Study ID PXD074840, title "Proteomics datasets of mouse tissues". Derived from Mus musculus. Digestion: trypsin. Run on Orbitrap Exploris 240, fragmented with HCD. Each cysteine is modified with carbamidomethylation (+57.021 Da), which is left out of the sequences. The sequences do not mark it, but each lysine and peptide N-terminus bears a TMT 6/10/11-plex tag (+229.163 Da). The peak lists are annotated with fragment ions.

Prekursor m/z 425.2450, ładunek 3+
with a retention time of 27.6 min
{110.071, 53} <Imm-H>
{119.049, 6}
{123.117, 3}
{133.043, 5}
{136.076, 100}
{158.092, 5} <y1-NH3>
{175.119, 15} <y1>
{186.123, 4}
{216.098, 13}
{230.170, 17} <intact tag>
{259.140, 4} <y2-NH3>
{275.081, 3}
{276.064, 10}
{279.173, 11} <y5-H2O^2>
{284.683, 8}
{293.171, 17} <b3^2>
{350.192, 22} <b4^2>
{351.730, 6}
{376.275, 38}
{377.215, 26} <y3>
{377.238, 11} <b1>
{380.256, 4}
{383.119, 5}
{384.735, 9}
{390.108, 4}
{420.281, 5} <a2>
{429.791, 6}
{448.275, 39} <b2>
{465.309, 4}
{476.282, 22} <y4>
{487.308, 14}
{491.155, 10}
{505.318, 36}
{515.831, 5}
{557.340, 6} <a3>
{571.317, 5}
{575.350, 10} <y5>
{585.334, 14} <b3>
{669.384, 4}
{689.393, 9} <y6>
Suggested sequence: FAHNVVTTR (secure)
Modified residues: only the fixed ones
Chemical formula: C54[13C]4H93N16[15N]O15
Calculated monoisotopic mass: 1272.7142 Da
Precursor mass error: -0.8 ppm
Explained intensity: 49%
Source protein: Inter-alpha-trypsin inhibitor heavy chain H3 (Itih3, Q61704)
Protein positions: 58-66
Taxon: Mus musculus